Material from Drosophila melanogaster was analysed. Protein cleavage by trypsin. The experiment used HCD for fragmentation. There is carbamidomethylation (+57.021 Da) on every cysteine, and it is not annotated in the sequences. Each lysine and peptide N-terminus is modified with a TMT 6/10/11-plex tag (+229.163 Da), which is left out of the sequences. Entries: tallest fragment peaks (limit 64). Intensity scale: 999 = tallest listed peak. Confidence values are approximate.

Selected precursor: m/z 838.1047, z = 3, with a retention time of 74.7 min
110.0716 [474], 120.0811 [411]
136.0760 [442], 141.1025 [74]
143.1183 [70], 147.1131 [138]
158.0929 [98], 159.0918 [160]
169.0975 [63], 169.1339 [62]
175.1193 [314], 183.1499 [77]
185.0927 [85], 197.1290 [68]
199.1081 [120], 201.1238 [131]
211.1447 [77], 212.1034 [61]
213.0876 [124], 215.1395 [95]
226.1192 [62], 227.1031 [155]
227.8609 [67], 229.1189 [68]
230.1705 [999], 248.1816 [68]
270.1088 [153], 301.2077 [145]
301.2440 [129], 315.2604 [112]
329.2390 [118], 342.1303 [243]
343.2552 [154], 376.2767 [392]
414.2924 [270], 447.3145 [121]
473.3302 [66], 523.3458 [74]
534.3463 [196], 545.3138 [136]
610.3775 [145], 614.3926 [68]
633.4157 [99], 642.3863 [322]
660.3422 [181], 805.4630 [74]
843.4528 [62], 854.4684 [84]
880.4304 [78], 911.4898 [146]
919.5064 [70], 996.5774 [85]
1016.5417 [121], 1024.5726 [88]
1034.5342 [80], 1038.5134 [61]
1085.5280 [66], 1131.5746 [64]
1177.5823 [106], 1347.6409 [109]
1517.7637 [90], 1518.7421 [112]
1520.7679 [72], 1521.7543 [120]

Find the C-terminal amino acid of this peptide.
That is lysine (K).

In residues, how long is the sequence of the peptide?
Residue count: 20.

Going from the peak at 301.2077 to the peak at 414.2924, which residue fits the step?
They sit 113.0847 apart, and that matches leucine or isoleucine (L/I) (residue mass 113.0841).

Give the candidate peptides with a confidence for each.
ALPMPDGLPEDIDNGDVSAK
P(correct): 99%

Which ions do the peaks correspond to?
- y1, 376.2767
- y2, 447.3145
- y3, 534.3463
- y4, 633.4157
- y6, 805.4630
- y7, 919.5064
- y8, 1034.5342
- b1, 301.2077
- b2, 414.2924
- b4, 642.3863
- b6, 854.4684
- b7, 911.4898
- b8, 1024.5726
- a4, 614.3926
- a8, 996.5774
- int. PDG, 270.1088
- int. PED, 342.1303
- tag ion, 230.1705

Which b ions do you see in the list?
b1, b2, b4, b6, b7 and b8.

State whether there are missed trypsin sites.
Zero missed sites.

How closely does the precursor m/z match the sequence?
The error is -0.4 ppm, given a calculated m/z of 838.1050.